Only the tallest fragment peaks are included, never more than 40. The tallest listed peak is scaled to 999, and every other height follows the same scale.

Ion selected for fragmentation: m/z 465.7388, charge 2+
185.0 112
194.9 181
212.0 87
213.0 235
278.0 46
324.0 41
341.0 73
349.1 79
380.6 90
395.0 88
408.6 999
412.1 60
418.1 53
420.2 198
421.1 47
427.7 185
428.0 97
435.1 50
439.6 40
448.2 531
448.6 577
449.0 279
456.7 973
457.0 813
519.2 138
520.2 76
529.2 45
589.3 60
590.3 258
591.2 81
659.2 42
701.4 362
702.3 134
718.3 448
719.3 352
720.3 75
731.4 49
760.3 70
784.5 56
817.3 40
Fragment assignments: {"212.0": "b2", "278.0": "y2", "324.0": "b3-NH3", "341.0": "b3", "349.1": "y3", "395.0": "b4-NH3", "408.6": "y8++", "412.1": "b4", "420.2": "y4", "421.1": "y4 13C", "456.7": "precursor-H2O++", "519.2": "y5", "590.3": "y6", "591.2": "y6 13C", "719.3": "y7", "720.3": "y7 13C"}
Potential peptides:
- NPEAVAAMK, probability 99%
PTMs: none
Molecular formula: C39H67N11O13S
Precursor error: -1.1 ppm
Share of listed intensity explained: 44%
Cleavages seen: 7 of 8
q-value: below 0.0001
Neutral mass: 929.463 Da

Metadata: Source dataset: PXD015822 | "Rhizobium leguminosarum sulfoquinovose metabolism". organism=Rhizobium cf. leguminosarum. Experimental condition: material: whole cell lysate; treatment: sulfoquinovose. Proteins were subjected to digestion with trypsin. Peptides were fragmented with CID and the spectra were recorded on LTQ Orbitrap Elite. The fragment scans are low resolution (about ±0.5 m/z).